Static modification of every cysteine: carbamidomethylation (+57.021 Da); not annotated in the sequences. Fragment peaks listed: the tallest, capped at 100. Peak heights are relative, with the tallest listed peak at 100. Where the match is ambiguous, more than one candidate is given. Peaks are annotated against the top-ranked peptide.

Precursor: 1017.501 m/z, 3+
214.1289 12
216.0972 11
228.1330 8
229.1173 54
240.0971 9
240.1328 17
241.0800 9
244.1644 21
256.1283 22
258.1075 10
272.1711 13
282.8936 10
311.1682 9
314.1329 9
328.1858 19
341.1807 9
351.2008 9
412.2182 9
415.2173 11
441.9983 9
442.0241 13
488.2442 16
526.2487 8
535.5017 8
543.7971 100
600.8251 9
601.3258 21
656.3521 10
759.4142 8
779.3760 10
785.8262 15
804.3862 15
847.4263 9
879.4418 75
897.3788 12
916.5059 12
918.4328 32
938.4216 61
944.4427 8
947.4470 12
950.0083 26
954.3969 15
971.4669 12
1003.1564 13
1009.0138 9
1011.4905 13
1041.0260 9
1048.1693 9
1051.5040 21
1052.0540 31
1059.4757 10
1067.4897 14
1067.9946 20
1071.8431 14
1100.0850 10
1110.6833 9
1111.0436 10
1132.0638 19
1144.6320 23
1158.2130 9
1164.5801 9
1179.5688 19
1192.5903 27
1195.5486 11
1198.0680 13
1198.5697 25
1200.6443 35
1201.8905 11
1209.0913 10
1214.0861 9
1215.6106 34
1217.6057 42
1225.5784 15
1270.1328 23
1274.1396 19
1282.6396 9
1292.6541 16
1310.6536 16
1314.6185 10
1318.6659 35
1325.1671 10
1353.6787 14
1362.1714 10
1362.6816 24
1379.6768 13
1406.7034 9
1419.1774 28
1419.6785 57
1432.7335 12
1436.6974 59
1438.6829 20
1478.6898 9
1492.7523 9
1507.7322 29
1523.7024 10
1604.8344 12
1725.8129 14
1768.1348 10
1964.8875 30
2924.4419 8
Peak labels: 488.2442 = y4; 601.3258 = y5 +L; 543.7971 = y9++; 804.3862 = y13++; 918.4328 = y15++ +VE; 1067.9946 = y18++ +PSD; 1198.0680 = y20++ +FI; 1419.1774 = y24++; 214.1289 = b2 +GR; 656.3521 = b6; 916.5059 = b8 +FI; 1215.6106 = b11 +PSD; 1964.8875 = b17; 1225.5784 = b21++; 1438.6829 = b25++; 1059.4757 = y18-NH3++; 1011.4905 = parent-H2O+++; 314.1329 = internal-PSE; 1198.5697 = y20++ M+1; 1419.6785 = y24++ M+1
Proposed peptides: {"GRPITMFIPSDVENYEDVRTELPSER": "90%"}
Modified residues: none
Formula: C132H208N36O45S
Monoisotopic mass: 3049.4815 Da
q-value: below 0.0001
Organism: Sparus aurata
Neutral mass: 3049.481 Da

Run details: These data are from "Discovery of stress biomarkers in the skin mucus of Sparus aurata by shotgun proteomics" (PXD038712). Derived from Sparus aurata. Sample conditions: material: skin mucus; treatment: hypoxia. Protein digestion was performed with trypsin. MS instrument: Q Exactive.